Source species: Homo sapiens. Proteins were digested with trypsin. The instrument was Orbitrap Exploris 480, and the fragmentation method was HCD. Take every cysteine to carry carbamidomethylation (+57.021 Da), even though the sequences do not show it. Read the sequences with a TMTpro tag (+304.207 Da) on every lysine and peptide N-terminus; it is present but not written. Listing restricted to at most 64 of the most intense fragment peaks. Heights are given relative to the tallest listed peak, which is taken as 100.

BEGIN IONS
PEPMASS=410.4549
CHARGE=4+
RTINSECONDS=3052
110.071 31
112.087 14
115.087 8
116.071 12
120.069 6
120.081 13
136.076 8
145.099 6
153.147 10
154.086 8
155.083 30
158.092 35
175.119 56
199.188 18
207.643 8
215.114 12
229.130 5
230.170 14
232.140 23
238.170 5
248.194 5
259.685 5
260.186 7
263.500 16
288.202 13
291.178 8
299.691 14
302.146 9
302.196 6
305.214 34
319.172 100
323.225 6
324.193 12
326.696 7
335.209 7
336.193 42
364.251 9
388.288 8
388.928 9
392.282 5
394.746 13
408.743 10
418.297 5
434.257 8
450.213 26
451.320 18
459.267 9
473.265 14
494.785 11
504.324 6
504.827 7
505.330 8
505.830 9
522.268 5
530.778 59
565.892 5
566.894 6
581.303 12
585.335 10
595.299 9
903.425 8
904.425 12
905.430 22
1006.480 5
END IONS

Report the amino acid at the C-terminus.
The residue is arginine (R).

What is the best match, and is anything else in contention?
#1 HRAFEDEMSGR: 0.99

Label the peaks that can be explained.
imm H 110.071, imm R-NH3 112.087, imm F 120.081, y1-NH3 158.092, y1 175.119, y2-NH3 215.114, y2 232.140, b2-NH3++ 291.178, b2++ 299.691, y3-NH3 302.146, tag ion 305.214, y3 319.172, b3-NH3++ 326.696, b3++ 335.209, b4++ 408.743, y4 450.213, b5++ 473.265, b6-NH3++ 522.268, b6++ 530.778, b7++ 595.299